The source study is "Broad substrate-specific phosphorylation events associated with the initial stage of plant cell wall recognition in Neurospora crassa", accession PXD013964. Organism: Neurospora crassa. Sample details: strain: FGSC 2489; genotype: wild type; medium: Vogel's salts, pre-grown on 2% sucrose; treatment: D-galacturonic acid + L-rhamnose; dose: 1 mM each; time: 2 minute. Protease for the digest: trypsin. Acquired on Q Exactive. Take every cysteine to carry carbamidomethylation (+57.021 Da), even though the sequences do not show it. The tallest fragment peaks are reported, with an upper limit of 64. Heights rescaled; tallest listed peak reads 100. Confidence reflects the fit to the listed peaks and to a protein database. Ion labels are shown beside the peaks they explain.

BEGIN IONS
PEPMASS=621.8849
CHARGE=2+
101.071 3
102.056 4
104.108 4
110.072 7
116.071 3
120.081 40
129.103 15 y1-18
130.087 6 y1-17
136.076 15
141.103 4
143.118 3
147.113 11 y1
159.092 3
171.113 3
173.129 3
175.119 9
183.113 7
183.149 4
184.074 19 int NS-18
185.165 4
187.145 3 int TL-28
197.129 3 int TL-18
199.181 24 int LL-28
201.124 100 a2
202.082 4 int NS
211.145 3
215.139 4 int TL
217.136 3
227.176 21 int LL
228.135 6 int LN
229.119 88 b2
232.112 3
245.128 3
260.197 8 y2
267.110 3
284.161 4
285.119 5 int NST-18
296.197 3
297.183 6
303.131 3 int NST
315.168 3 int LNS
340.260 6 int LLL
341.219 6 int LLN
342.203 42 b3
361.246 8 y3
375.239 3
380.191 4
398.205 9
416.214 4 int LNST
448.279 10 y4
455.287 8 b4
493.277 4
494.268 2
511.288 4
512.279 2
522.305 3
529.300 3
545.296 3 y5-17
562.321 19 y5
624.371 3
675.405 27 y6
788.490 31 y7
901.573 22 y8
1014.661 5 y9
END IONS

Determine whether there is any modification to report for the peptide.
Nope.

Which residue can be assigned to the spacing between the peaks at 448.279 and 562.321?
The gap is 114.042, which matches asparagine (N), residue mass 114.043.

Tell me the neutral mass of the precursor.
1241.755 Da [(m/z − 1.00728) × 2].

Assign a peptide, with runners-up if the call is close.
DLLLLLNSTLK [99%]

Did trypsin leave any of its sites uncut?
Missed cleavages: none.